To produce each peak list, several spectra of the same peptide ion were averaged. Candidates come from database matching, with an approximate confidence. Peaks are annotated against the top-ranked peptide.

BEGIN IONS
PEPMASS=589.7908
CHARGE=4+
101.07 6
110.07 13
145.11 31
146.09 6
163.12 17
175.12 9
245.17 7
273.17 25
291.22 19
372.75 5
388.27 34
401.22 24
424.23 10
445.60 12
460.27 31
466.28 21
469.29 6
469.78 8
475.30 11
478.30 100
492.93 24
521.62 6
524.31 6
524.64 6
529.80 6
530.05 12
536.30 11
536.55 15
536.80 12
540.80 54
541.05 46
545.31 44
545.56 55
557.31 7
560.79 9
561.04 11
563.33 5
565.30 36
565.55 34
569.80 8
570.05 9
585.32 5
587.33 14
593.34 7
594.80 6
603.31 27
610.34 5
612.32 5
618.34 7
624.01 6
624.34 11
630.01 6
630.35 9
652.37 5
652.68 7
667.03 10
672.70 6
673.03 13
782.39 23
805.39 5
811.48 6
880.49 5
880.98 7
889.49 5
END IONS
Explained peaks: 101.07 is Imm-Q, 145.11 is intact tag, 245.17 is a1, 273.17 is b1, 291.22 is y1, 372.75 is y5++, 388.27 is y2, 401.22 is b2, 469.29 is y7-H2O++, 469.78 is y7-NH3++, 475.30 is y3, 478.30 is y7++, 492.93 is y11+++, 557.31 is a4, 563.33 is y9-H3PO4++, 565.30 is precursor-H3PO4++++, 565.55 is precursor-H3PO4++++ isotope, 585.32 is b4, 603.31 is y9-H2O++, 612.32 is y9++, 782.39 is b6-H3PO4
Possible identities: {"[iTRAQ4plex]-QQPSQS[Phospho]PRTS[Phospho]PNRLSPK[iTRAQ4plex]": "90%"}
Modifications: an iTRAQ 4-plex tag on the N-terminus, phosphorylation on S6, phosphorylation on S10 and an iTRAQ 4-plex tag on K17; Formula: C87[13C]6H160N30[15N]2O35P2; Matched intensity: 44%; Cleavages seen: 10 of 16; From protein: Zinc phosphodiesterase ELAC protein 2 (Elac2, Q80Y81); Residues: 186-202; Organism: Mus musculus; Stretches of unproven order: P3-S4, Q5-S6, P7-R8, T9-S10, P11-N12, R13-L14

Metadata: Biological source: Mus musculus. Fragmentation | HCD.